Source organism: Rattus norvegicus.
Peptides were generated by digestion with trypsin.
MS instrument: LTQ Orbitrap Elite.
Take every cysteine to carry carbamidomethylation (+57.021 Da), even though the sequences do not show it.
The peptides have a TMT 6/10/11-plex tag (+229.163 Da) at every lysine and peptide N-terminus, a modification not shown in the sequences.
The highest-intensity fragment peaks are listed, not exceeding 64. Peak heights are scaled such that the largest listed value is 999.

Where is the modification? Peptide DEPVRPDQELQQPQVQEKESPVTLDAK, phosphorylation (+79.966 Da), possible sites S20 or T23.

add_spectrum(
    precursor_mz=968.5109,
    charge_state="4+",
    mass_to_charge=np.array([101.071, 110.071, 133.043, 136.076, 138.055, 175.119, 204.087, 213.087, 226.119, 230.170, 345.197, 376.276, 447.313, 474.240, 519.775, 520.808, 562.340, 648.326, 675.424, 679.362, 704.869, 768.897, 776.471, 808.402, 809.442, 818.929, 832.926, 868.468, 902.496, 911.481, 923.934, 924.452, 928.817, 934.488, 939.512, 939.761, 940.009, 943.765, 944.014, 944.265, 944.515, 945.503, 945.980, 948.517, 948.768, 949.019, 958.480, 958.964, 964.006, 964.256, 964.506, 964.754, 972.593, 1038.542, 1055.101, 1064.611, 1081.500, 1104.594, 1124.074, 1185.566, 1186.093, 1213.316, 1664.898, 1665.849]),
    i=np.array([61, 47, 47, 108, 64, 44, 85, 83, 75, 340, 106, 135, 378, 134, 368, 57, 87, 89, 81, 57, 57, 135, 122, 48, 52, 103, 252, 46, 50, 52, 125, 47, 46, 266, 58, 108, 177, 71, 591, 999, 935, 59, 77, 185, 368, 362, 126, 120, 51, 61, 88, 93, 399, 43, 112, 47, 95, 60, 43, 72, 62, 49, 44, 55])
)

The peptide is DEPVRPDQELQQPQVQEKES[Phospho]PVTLDAK, with the modification on S20. For y5 at 776.471 and y7 at 972.593, S20 gives a match and placement on T23 gives none.

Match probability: 99%
Peaks accounted for: 101.071 immonium Q | 230.170 tag ion | 345.197 b1 | 376.276 y1 | 447.313 y2 | 474.240 b2 | 519.775 b7^2 | 562.340 y3 | 648.326 b9^2 | 675.424 y4 | 704.869 b10^2 | 768.897 b11^2 | 776.471 y5 | 809.442 b5-NH3 | 832.926 b12^2 | 868.468 b18^3 | 911.481 b19^3 | 944.014 parent-H3PO4^4 | 944.265 parent-H3PO4^4 isotope | 944.515 parent-H3PO4^4 2nd isotope | 964.006 parent-H2O^4 | 964.256 parent-NH3^4 | 964.506 parent-NH3^4 isotope | 964.754 parent-NH3^4 2nd isotope | 972.593 y7 | 1038.542 b7 | 1055.101 y15-H3PO4^2